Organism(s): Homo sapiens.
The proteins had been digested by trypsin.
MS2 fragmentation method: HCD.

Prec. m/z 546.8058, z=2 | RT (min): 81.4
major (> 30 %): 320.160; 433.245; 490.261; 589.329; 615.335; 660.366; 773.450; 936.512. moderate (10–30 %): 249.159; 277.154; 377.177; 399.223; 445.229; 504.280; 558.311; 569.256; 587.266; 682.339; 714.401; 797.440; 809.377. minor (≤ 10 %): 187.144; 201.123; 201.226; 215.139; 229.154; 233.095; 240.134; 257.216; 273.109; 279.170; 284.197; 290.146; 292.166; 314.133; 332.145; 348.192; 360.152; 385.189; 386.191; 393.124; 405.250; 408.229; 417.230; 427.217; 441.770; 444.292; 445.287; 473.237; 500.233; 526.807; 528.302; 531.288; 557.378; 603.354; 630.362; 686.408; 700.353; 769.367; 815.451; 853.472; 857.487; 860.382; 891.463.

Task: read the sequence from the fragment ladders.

Given a precursor m/z of 546.8058 and a charge of 2+, the neutral mass equals 1091.597 Da.

y series, read from the C-terminus, beginning at water plus a proton (19.018):
y2 290.146: +271.128 = possibly D + R (order not shown)
y3 377.177: +87.031 = S
y4 490.261: +113.084 = L/I
y5 589.329: +99.068 = V
y6 660.366: +71.037 = A
y7 773.450: +113.084 = L/I
y8 936.512: +163.062 = Y
From the last y ion to the whole peptide (MH+): 156.09 = possibly R, or G + V (order not shown)

b ladder as read from the N-terminus, with a proton (1.007) as the base:
b2 320.160: +319.153 = possibly R + Y (order not shown)
b3 433.245: +113.085 = L/I
b4 504.280: +71.035 = A
b5 603.354: +99.074 = V

Result: {156.09}YLAVLS{271.128}, incomplete where a mass is shown. Leu and Ile weigh the same, so both are written L.

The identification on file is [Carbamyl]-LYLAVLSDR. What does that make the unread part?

- [Carbamyl]-L: calculated 156.090, observed 156.09
- DR: calculated 271.128, observed 271.128
Peptide mass: 1091.598 Da (calculated).

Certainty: very high, 99%
Assignments: 201.123 int. LS | 249.159 int. YL-28 | 277.154 int. YL | 284.197 int. LAV | 290.146 y2 | 292.166 a2 | 320.160 b2 | 348.192 int. YLA | 360.152 y3-17 | 377.177 y3 | 405.250 a3 | 433.245 b3 | 473.237 y4-17 | 490.261 y4 | 504.280 b4 | 589.329 y5 | 603.354 b5 | 660.366 y6 | 773.450 y7 | 936.512 y8